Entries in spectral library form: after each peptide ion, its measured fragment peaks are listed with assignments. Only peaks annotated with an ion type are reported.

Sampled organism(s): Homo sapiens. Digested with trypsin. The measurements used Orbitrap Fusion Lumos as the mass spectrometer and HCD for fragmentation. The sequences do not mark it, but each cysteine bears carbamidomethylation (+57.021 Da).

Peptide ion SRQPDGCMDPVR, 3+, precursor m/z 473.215
133.043 7 immonium C(cam)
175.119 12 y1+
186.124 7 y3++
213.087 4 int PD
218.059 3 int GC
227.114 6 b2-NH3+
244.140 10 b2+
247.075 4 int MD
274.187 4 y2+
292.643 3 b5++
312.149 4 b6-H2O++
321.156 3 b6++
344.204 3 a3+
353.229 3 y3-H2O+
354.214 4 y3-NH3+
371.240 100 y3+
372.199 25 b3+
392.164 3 b7-H2O++
401.169 5 b7++
486.267 34 y4+
584.278 17 b5+
617.307 33 y5+
641.300 17 b6+
773.336 7 a7+
777.338 5 y6+
783.319 9 b7-H2O+
801.330 22 b7+
834.359 9 y7+
949.386 3 y8+
Assignment confidence: high, 99%

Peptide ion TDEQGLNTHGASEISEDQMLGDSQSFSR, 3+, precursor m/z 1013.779
175.119 5 y1+
217.081 14 b2+
244.092 6 int DQ
262.151 6 y2+
332.109 4 int SED
346.124 5 b3+
409.219 4 y3+
460.167 6 int SEDQ
474.183 4 b4+
496.252 7 y4+
619.284 4 y11-H2O++
624.310 4 y5+
670.787 7 b13++
711.342 25 y6+
826.367 19 y7+
865.379 5 y8-H2O+
883.390 100 y8+
892.885 4 b17++
947.904 7 b18-H2O++
956.911 9 b18++
996.473 57 y9+
1022.431 7 b19++
1124.495 8 b11+
1127.515 32 y10+
1238.549 6 y11-NH3+
1255.576 8 y11+
1283.575 6 y24++
1340.571 18 b13+
1370.599 12 y12+
1453.655 17 b14+
1540.690 4 b15+
1586.674 9 y14+
1784.751 4 b17+
Assignment confidence: high, 99%

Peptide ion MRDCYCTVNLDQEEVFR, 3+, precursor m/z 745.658
120.080 15 immonium F
133.043 16 immonium C(cam)
136.075 25 immonium Y
175.118 25 y1+
200.139 43 int NL-CO
228.134 26 int NL
322.187 16 y2+
421.256 17 y3+
550.298 22 y4+
679.341 27 y5+
726.269 37 b5+
790.373 18 y6-NH3+
807.400 49 y6+
886.298 25 b6+
922.426 100 y7+
969.336 28 b7-H2O+
987.346 44 b7+
1035.514 46 y8+
1058.418 15 a8+
1086.416 27 b8+
1132.522 19 y9-NH3+
1149.552 99 y9+
1200.457 24 b9+
Assignment confidence: high, 99%